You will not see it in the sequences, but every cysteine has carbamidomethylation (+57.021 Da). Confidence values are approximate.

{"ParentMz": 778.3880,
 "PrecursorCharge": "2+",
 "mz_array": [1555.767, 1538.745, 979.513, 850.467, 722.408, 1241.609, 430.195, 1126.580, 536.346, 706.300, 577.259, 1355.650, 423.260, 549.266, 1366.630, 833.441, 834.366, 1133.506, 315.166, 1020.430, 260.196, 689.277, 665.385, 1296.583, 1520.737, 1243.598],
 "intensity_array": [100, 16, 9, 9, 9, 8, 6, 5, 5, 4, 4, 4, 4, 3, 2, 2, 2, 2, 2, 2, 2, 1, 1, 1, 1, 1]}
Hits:
* K(lac)NDFEQGELYLK (confidence 75%)
* anything else (confidence 25%)
Peaks accounted for:
- 260.196: y2
- 315.166: b2
- 423.260: y3
- 430.195: b3
- 536.346: y4
- 549.266: a4
- 577.259: b4
- 665.385: y5
- 689.277: b5-NH3
- 706.300: b5
- 722.408: y6
- 833.441: y7-NH3
- 834.366: b6
- 850.467: y7
- 979.513: y8
- 1020.430: b8
- 1126.580: y9
- 1133.506: b9
- 1241.609: y10
- 1296.583: b10
- 1355.650: y11
- 1555.767: parent

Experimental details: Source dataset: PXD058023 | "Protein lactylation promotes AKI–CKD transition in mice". The sample was obtained from Mus musculus. Sample details: material: kidney. Proteins were digested with trypsin. Note that the instrument was timsTOF Pro. Fragment peaks have been charge-reduced to 1+ wherever their charge could be determined.